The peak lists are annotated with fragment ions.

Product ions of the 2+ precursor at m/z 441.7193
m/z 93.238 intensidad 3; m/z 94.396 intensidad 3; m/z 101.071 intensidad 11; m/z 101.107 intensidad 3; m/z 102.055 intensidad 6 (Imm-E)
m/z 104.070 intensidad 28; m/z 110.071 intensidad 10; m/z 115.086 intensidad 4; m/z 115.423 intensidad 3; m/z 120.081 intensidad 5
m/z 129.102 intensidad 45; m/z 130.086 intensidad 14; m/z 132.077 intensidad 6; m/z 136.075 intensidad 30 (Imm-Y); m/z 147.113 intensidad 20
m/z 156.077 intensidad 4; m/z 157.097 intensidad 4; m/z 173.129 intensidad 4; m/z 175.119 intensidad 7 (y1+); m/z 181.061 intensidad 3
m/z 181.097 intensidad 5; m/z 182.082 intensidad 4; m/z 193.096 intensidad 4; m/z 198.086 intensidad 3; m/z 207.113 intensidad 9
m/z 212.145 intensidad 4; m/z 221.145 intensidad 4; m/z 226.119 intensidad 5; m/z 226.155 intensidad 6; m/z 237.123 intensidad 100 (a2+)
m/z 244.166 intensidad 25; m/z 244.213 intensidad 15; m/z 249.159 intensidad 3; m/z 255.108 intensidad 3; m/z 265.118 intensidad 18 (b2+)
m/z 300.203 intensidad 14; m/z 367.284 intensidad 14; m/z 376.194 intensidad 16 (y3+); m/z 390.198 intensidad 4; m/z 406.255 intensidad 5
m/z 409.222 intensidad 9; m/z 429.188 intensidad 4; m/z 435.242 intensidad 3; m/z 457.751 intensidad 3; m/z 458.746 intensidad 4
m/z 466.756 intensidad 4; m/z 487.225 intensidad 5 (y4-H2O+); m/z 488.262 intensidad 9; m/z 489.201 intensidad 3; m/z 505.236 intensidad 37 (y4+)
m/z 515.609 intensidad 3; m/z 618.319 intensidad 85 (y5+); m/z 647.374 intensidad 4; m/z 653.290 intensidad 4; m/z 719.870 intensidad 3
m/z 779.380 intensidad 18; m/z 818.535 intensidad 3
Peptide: TYIESNR (very high)
Elemental formula: C37H59N11O14
Calculated monoisotopic mass: 881.4243 Da
Error: -0.3 ppm
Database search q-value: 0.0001
From protein: HEAT repeat domain containing protein (EHI_146520, C4MA08)
Location: 167-173
Order not shown by the fragments: T1-Y2, S5-N6

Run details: The sample under study is from Entamoeba histolytica HM-1:IMSS. The sample: strain: HM-1:IMSS; material: trophozoites; genotype: HA-EhRacM overexpression; treatment: DSP crosslinking; medium: BIS medium; extract: anti-HA co-immunoprecipitation eluate. Proteolytic enzyme: trypsin. Source instrument: Orbitrap Fusion Lumos.